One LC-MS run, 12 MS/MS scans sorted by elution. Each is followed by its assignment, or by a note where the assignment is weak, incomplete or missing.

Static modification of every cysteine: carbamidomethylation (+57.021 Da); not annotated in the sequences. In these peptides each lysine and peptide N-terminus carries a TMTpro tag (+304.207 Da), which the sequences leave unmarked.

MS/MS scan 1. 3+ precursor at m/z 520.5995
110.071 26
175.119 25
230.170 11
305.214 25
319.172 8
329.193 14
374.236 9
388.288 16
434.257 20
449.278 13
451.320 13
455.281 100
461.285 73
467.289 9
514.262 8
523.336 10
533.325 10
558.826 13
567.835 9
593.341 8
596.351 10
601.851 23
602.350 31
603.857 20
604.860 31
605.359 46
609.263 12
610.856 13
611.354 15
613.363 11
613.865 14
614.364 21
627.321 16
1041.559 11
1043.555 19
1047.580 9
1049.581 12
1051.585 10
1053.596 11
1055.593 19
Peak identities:
y1	175.119
tag ion	305.214
y3	319.172
y6-H3PO4^2+	467.289
Ranking:
1. S(+79.97)GS(+79.97)IKGSR | probable
Mass error: +0.0 ppm
Share of listed intensity explained: 9%
Bond coverage: 2 of 7
Neutral mass: 1558.777 Da

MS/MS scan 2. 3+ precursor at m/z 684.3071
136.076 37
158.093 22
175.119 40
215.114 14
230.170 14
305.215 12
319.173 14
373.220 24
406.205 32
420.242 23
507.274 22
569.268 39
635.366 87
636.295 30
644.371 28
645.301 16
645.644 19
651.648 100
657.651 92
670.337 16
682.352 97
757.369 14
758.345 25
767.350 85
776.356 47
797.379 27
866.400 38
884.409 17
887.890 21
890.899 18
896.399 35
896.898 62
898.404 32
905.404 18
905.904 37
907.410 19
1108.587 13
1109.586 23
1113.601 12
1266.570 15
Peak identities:
imm(Y)	136.076
y1-NH3	158.093
y1	175.119
y2-NH3	215.114
tag ion	305.215
y3	319.173
y4	406.205
b1	420.242
b2	507.274
y5	569.268
b9-H3PO4^2+	636.295
precursor-H3PO4^3+	651.648
b3	670.337
y6	682.352
b4	757.369
y14-H3PO4^2+	767.350
y7	797.379
y8-H2O	866.400
y8	884.409
Ranking:
1. DSYSSS(+79.97)RSDLYSSGR | outside chance
2. DSYSS(+79.97)SRSDLYSSGR | outside chance
3. DSYSSSRS(+79.97)DLYSSGR | outside chance
Localization is not certain.
Neutral mass: 2049.899 Da

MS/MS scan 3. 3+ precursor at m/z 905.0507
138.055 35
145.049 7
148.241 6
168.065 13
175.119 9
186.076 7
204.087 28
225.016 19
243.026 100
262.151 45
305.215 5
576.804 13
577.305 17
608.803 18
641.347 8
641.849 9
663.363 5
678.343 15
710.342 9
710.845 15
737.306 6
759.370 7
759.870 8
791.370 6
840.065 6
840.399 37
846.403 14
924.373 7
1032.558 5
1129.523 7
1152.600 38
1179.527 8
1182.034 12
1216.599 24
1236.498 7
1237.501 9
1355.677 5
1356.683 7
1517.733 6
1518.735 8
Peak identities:
y1	175.119
y2	262.151
tag ion	305.215
b3	663.363
y7	737.306
y12	1236.498
y12 isotope	1237.501
Ranking:
1. TQEIS(+79.97)RPNS(+79.97)PSEGEGESSDSR | favoured
Neutral mass: 2712.130 Da

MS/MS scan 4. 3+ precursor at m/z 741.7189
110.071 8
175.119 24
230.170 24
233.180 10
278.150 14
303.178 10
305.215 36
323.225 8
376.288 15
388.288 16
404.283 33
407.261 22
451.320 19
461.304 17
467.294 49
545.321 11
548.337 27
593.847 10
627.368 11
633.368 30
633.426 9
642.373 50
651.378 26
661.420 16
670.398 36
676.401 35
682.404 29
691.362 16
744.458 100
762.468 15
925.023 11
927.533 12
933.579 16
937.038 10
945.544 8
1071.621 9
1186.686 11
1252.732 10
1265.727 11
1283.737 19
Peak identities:
y1	175.119
y2	303.178
tag ion	305.215
a1	376.288
b1	404.283
b2	461.304
y5^2+	467.294
y7-H3PO4^2+	545.321
b3	548.337
y8-H3PO4^2+	593.847
a4	633.426
y9-H3PO4^2+	642.373
b4	661.420
y9^2+	691.362
b5-H3PO4	744.458
y5	933.579
y8-H3PO4	1186.686
y9-H3PO4	1283.737
Ranking:
1. VGSLT(+79.97)PPSS(+79.97)PKTQR | probable
2. VGSLT(+79.97)PPS(+79.97)SPKTQR | outside chance
Localization is not certain.
Mass error: -0.4 ppm
Share of listed intensity explained: 56%
Bond coverage: 8 of 13
Neutral mass: 2222.135 Da

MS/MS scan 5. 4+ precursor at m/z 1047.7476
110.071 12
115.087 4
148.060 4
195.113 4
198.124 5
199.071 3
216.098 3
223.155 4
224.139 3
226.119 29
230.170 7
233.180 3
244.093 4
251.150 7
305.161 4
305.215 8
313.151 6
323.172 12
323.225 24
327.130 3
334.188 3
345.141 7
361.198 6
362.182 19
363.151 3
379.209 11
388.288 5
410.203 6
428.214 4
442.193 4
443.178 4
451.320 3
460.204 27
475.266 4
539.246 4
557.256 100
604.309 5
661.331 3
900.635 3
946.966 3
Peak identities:
imm(H)	110.071
y1	148.060
int(PP)	195.113
int(QP-CO)	198.124
int(QS)	216.098
int(LH-CO)	223.155
int(QP)	226.119
int(NE)	244.093
int(LH)	251.150
tag ion	305.215
int(PQS)	313.151
int(QPP)	323.172
y3-H2O	345.141
y3	363.151
int(PPQS)	410.203
y4-H2O	442.193
y4-NH3	443.178
y4	460.204
y5-H2O	539.246
y5	557.256
Ranking:
1. QLHLEGASLELSDDDTESKTS(+79.97)DVNETQPPQSE | outside chance
2. QLHLEGASLELS(+79.97)DDDTESKTSDVNETQPPQSE | outside chance
3. QLHLEGASLELSDDDTES(+79.97)KTSDVNETQPPQSE | outside chance
4. QLHLEGAS(+79.97)LELSDDDTESKTSDVNETQPPQSE | outside chance
Localization is not certain.
Neutral mass: 4186.961 Da

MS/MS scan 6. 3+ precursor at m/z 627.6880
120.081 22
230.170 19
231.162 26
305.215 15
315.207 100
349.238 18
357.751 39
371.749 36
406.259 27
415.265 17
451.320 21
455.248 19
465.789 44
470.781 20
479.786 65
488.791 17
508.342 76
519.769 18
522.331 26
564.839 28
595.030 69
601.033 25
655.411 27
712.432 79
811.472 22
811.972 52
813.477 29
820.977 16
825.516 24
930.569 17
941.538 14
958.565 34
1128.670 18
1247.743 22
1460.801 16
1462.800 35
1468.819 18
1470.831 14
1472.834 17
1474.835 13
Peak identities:
imm(F)	120.081
b1^2+	231.162
tag ion	305.215
b3-H3PO4^2+	315.207
b4-H3PO4^2+	371.749
b5-H3PO4^2+	415.265
y1	451.320
b5-H2O^2+	455.248
b6-H3PO4^2+	479.786
y2	508.342
b6-H2O^2+	519.769
b8-H3PO4^2+	564.839
precursor-H3PO4^3+	595.030
y3	655.411
y4	712.432
y5	825.516
b6-H3PO4	958.565
b8-H3PO4	1128.670
Ranking:
1. RVS(+79.97)LSEIGFGK | secure
Mass error: +0.2 ppm
Share of listed intensity explained: 57%
Bond coverage: 6 of 10
Neutral mass: 1880.042 Da

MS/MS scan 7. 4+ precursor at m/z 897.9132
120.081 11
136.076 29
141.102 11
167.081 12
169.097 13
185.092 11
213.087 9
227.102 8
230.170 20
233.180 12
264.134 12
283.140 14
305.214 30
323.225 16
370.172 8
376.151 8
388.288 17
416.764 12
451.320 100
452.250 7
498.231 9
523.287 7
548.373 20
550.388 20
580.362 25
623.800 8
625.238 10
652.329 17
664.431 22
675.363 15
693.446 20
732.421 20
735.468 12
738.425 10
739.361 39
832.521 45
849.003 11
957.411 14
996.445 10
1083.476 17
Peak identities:
int(PA-CO)	141.102
int(SP-H2O)	167.081
int(PA)	169.097
int(SP)	185.092
int(PD)	213.087
int(PAN)	283.140
tag ion	305.214
int(PSGQ)	370.172
y5^2+	416.764
y1	451.320
b1	452.250
int(PSGQQ)	498.231
b2	523.287
y2	550.388
b3	652.329
y3	664.431
b4-CH4SO	675.363
y4	735.468
b4	739.361
y5	832.521
b6	996.445
b7	1083.476
Ranking:
1. M(+15.99)AESPCSPSGQQPPS(+79.97)PPS(+79.97)PDELPANVK | uncertain
2. M(+15.99)AESPCSPS(+79.97)GQQPPS(+79.97)PPSPDELPANVK | outside chance
3. M(+15.99)AESPCSPS(+79.97)GQQPPSPPS(+79.97)PDELPANVK | outside chance
Localization is not certain.
Neutral mass: 3587.624 Da

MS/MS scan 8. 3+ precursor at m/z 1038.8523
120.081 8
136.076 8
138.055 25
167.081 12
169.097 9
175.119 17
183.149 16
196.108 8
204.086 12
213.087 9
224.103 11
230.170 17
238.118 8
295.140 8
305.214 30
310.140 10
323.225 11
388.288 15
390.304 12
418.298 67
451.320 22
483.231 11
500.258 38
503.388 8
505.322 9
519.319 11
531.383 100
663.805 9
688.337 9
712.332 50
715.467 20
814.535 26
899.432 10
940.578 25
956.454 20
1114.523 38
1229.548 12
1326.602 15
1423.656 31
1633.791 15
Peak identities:
int(PA)	169.097
y1	175.119
int(PD)	213.087
tag ion	305.214
int(PPD)	310.140
a1	390.304
b1	418.298
y4-NH3	483.231
y4	500.258
a2	503.388
b2	531.383
y13^2+	663.805
y6	688.337
y14^2+	712.332
b4	715.467
b5	814.535
y8	899.432
b7-H3PO4	940.578
y9	956.454
y11	1114.523
y12	1229.548
y13	1326.602
y14	1423.656
y16	1633.791
Ranking:
1. LIPSVGS(+79.97)PASSTPLPPDGTGPNSTPNNR | probable
Mass error: -0.1 ppm
Share of listed intensity explained: 75%
Bond coverage: 14 of 27
Neutral mass: 3113.535 Da

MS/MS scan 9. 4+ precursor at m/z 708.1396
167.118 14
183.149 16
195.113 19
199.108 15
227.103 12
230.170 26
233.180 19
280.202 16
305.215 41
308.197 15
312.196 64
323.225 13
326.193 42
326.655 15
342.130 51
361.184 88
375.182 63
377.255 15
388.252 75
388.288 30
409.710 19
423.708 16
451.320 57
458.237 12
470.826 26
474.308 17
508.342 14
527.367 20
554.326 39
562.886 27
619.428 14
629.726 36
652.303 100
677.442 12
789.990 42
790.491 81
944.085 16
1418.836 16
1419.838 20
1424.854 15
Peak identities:
tag ion	305.215
int(PPI)	308.197
int(PED)	342.130
y1	451.320
a1	458.237
y3^2+	470.826
y4^2+	527.367
y5^2+	562.886
y6^2+	619.428
b3-H3PO4	652.303
y9^2+	789.990
Ranking:
1. T(+79.97)PS(+79.97)PPPPIPEDIALGKK | probable
Mass error: -0.7 ppm
Share of listed intensity explained: 32%
Bond coverage: 6 of 16
Neutral mass: 2828.529 Da

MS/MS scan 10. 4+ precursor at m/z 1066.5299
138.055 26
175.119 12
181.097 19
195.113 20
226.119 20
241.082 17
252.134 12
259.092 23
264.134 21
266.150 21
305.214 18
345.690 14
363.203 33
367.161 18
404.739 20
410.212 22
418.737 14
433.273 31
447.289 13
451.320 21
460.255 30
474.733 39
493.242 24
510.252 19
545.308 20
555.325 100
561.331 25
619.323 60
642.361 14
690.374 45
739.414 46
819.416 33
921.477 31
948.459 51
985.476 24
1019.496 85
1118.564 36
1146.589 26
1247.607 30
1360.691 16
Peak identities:
y1	175.119
int(PP)	195.113
int(QP)	226.119
int(EE-H2O)	241.082
int(PPG)	252.134
int(EE)	259.092
int(PPA)	266.150
tag ion	305.214
int(PPPA)	363.203
int(PPGD)	367.161
b1	433.273
int(PPPPA)	460.255
y9^2+	493.242
y5-CH4SO	555.325
b2	561.331
y5	619.323
b3	690.374
b4	819.416
y9-CH4SO	921.477
b5	948.459
y9	985.476
b6	1019.496
b7	1118.564
y11-CH4SO	1146.589
b8	1247.607
b9	1360.691
Ranking:
1. QQEEEAVELQPPPPAPLS(+79.97)PPPPAPTAPQPPGDPLM(+15.99)SR | favoured
2. QQEEEAVELQPPPPAPLSPPPPAPT(+79.97)APQPPGDPLM(+15.99)SR | outside chance
Localization is not certain.
Neutral mass: 4262.090 Da

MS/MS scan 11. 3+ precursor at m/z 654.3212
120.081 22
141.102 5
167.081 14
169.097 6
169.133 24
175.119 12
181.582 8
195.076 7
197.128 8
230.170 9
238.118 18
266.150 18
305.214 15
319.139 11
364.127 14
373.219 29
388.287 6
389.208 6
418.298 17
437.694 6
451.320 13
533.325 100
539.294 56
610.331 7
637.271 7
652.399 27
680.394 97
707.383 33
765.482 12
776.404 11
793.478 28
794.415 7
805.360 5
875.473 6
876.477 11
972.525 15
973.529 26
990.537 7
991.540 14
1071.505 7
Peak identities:
imm(F)	120.081
int(PA-CO)	141.102
int(PA)	169.097
int(PV-CO)	169.133
y1	175.119
int(PV)	197.128
int(PAP)	266.150
tag ion	305.214
y5^2+	319.139
int(PVS(+79.97))	364.127
y3	373.219
b1	418.298
y8-H3PO4^2+	437.694
b2	533.325
y5-H3PO4	539.294
y6-H3PO4	610.331
y5	637.271
a3	652.399
b3	680.394
y7-H3PO4	707.383
a4	765.482
b4	793.478
y7	805.360
Ranking:
1. IDFIPVS(+79.97)PAPS(+79.97)PTR | secure
Mass error: -0.8 ppm
Share of listed intensity explained: 75%
Bond coverage: 8 of 13
Neutral mass: 1959.942 Da

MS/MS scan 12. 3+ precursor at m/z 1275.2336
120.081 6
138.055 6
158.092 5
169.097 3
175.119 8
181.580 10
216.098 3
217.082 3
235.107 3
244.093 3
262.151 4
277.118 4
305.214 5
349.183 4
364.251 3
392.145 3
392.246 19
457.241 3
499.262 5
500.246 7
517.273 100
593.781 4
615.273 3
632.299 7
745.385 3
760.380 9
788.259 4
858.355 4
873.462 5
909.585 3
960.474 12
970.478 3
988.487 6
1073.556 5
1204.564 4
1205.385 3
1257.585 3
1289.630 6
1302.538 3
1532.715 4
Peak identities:
imm(F)	120.081
y1-NH3	158.092
int(PA)	169.097
y1	175.119
int(QS)	216.098
int(DT)	217.082
int(DQ)	244.093
y2	262.151
int(FE)	277.118
tag ion	305.214
y3	349.183
a1	364.251
int(DFE)	392.145
b1	392.246
y5-H2O	499.262
y5-NH3	500.246
y5	517.273
y6-NH3	615.273
y6	632.299
y7	745.385
b5-H3PO4	760.380
b5	858.355
b6-H3PO4	873.462
y9	960.474
b7-H3PO4	988.487
y10	1073.556
b9-H3PO4	1204.564
y12	1289.630
b9	1302.538
y14	1532.715
Ranking:
1. SPSS(+79.97)DLDTDAEGDDFELLDQSELSQLDPASSR | uncertain
2. SPS(+79.97)SDLDTDAEGDDFELLDQSELSQLDPASSR | uncertain
Localization is not certain.
Neutral mass: 3822.679 Da

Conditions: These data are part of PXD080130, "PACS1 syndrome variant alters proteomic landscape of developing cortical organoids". Species: Homo sapiens. Enzyme: trypsin. Acquired on Orbitrap Fusion Lumos with HCD.